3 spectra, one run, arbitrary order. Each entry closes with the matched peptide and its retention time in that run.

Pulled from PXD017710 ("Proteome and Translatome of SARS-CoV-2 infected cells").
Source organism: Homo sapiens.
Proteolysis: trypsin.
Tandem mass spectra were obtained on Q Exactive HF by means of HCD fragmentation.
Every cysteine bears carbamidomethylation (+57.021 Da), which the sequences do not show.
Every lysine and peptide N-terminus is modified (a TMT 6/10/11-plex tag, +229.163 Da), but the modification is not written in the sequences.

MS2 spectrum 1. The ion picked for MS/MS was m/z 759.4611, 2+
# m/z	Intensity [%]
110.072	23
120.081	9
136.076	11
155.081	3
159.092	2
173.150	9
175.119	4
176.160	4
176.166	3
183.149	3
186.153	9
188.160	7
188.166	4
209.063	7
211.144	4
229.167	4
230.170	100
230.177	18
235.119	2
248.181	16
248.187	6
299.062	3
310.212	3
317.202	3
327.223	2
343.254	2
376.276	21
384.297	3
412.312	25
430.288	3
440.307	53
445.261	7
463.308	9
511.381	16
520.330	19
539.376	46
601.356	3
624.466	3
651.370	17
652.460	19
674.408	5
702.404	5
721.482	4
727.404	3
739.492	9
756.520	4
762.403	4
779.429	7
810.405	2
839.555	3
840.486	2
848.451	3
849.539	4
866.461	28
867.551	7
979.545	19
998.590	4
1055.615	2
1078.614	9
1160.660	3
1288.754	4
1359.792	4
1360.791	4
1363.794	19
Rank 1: PLVISQMGSK
Chance of being right: 99%
Ion assignments:
y1	376.276
y2	463.308
y3	520.330
y4	651.370
y5	779.429
y6	866.461
y7	979.545
y8	1078.614
b1	327.223
b2	440.307
b3	539.376
b4	652.460
b5	739.492
b6	867.551
b7	998.590
b8	1055.615
y5-NH3	762.403
y6-H2O	848.451
b5-H2O	721.482
b6-H2O	849.539
a2	412.312
a3	511.381
a4	624.466
a6	839.555
intact tag	230.170
Recorded at 78.4 min

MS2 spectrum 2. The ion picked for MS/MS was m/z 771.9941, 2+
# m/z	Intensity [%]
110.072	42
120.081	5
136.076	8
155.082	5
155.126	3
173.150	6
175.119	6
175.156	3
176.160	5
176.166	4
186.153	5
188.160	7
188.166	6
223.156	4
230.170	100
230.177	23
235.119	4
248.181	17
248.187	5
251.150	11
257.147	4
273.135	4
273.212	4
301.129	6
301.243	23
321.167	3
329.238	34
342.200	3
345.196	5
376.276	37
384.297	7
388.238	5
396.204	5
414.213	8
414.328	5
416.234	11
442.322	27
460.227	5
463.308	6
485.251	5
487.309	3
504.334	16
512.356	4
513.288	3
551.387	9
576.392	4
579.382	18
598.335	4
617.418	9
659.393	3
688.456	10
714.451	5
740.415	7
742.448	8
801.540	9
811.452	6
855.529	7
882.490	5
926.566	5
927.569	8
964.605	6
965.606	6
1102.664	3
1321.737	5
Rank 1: VLHYLAIQK
Chance of being right: 99%
Ion assignments:
y1	376.276
y2	504.334
y3	617.418
y4	688.456
y5	801.540
y6	964.605
b1	329.238
b2	442.322
b3	579.382
b4	742.448
b5	855.529
b6	926.566
y2-NH3	487.309
a1	301.243
a2	414.328
a3	551.387
a4	714.451
int LH-CO	223.156
int LH	251.150
int HY-CO	273.135
int HY	301.129
int LHY	414.213
int HYLA	485.251
H immonium	110.072
Y immonium	136.076
intact tag	230.170
y6 isotope	965.606
Recorded at 78.4 min

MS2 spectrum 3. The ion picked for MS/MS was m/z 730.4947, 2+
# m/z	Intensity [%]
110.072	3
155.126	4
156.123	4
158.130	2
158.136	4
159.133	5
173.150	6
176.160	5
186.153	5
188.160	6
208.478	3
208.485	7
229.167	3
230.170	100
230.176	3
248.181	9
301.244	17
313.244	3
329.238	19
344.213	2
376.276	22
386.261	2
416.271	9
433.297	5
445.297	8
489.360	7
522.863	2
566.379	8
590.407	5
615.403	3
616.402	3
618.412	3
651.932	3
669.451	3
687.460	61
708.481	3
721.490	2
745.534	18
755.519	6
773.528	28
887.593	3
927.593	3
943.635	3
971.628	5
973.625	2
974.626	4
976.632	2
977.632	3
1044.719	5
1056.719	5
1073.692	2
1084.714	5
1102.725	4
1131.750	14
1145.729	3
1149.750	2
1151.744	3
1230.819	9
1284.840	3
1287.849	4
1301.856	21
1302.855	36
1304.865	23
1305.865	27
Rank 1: VSKPTLK
Chance of being right: 99%
Ion assignments:
y1	376.276
y2	489.360
y3	590.407
y4	687.460
y5	1044.719
y5 2+	522.863
y6	1131.750
y6 2+	566.379
b1	329.238
b2	416.271
b3	773.528
b5	971.628
b6	1084.714
y4-H2O	669.451
b3-H2O	755.519
a1	301.244
a3	745.534
a5	943.635
a6	1056.719
precursor-H2O 2+	721.490
intact tag	230.170
Recorded at 45.2 min